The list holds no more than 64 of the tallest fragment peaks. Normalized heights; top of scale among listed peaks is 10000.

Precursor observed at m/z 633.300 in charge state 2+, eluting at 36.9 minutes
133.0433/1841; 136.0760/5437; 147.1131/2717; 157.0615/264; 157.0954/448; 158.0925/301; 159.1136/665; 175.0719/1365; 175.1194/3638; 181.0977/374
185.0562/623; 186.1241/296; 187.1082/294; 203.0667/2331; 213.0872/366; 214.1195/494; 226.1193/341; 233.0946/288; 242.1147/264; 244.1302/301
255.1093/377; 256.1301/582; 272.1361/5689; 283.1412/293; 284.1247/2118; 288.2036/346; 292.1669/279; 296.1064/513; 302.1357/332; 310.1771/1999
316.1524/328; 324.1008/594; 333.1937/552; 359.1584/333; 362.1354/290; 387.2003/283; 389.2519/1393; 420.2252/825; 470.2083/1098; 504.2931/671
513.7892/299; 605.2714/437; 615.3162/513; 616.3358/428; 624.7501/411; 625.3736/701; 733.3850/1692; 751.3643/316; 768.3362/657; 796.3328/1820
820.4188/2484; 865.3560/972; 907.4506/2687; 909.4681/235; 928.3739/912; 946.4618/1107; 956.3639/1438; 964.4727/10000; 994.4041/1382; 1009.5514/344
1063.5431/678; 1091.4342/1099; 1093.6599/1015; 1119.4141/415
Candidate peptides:
1) DSVGSSTQDTLR: high, 99%
PTMs: none
Chemical formula: C49H84N16O23
Theoretical neutral mass: 1264.5895 Da
Matched intensity: 46%
Backbone bonds with an ion: 8 of 11
Measured neutral mass: 1264.585 Da
Fragment ions:
y1-NH3 158.0925
int(SV-CO) 159.1136
a2 175.0719
y1 175.1194
b2-H2O 185.0562
int(SV) 187.1082
b2 203.0667
int(SVG-H2O) 226.1193
int(SVG) 244.1302
b3-H2O 284.1247
y2 288.2036
b3 302.1357
b4 359.1584
y3 389.2519
y5-NH3 615.3162
y6 733.3850
y7 820.4188
y8 907.4506
y9-H2O 946.4618
y9 964.4727
y10 1063.5431

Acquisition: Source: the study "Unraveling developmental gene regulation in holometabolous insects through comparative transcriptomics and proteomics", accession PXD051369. The sample was obtained from Bombyx mori. Sample details: material: whole animal; time: pupa, day 3 post-pupation; stage: pupa. Protein cleavage by trypsin. The mass spectrometer used was Orbitrap Exploris 480, with HCD as the fragmentation method.